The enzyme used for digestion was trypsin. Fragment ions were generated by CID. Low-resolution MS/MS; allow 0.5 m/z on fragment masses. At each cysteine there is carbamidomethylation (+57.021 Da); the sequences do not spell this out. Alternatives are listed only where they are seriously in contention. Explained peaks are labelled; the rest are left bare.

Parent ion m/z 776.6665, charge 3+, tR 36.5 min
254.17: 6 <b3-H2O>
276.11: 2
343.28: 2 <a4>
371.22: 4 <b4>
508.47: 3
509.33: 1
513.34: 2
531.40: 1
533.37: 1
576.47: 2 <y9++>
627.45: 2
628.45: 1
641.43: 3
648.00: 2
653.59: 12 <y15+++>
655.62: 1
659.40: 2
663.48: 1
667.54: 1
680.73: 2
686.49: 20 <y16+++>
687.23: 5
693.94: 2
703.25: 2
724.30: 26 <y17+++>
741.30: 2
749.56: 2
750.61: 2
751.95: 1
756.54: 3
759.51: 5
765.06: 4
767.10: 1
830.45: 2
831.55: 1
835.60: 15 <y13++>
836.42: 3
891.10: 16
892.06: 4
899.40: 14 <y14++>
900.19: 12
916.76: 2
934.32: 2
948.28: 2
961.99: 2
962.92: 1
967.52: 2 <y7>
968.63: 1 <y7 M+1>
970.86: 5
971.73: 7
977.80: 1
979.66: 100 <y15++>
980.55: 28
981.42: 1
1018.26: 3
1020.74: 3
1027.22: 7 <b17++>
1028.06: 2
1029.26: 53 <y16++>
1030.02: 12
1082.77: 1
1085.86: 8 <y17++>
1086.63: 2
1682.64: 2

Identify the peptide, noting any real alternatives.
1. GTIVCQDCNEAIHYFEDEK	99%

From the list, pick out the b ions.
b4 and b17.

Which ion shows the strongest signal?
The peak at m/z 979.66 is assigned to y15++, which represents the last 15 residues (CQDCNEAIHYFEDEK), charge 2+.

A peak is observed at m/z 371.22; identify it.
m/z: 371.22 | Ion: b4 | Description: the first 4 residues (GTIV), charge 1+

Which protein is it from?
Uncharacterized protein YkzW (ykzW, C0H410), residues 2 to 20.